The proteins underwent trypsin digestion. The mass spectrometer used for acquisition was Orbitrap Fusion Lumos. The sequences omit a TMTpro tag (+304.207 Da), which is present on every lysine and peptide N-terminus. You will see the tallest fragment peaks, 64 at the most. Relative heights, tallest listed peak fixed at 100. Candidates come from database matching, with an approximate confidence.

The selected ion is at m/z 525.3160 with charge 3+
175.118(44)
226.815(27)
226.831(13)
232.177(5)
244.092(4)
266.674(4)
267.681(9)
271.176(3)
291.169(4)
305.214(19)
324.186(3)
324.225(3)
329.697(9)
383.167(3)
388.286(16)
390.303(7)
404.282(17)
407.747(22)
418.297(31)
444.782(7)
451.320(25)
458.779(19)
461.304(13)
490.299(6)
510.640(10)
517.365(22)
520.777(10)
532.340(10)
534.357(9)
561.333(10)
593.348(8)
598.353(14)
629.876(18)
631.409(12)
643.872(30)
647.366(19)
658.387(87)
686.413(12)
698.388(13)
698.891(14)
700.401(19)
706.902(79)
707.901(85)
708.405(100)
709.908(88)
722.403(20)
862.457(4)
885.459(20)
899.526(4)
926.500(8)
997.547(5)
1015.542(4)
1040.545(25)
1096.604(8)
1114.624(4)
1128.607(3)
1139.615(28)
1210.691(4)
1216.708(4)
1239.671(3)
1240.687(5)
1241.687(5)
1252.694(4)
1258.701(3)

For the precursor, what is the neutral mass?
1572.926 Da, obtained as 3 × (m/z − 1.00728).

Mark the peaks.
175.118 y1+; 271.176 y2-NH3+; 305.214 intact tag; 329.697 y6++; 390.303 a1+; 407.747 y7++; 418.297 b1+; 458.779 b5++; 490.299 y4+; 517.365 b2+; 520.777 y9-NH3++; 561.333 y5+; 593.348 b8++; 631.409 b3+; 643.872 b9++; 658.387 y6+; 899.526 b5-NH3+; 926.500 y8-NH3+; 1040.545 y9-NH3+; 1139.615 y10-NH3+

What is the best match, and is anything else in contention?
LVNERPATTLR (secure)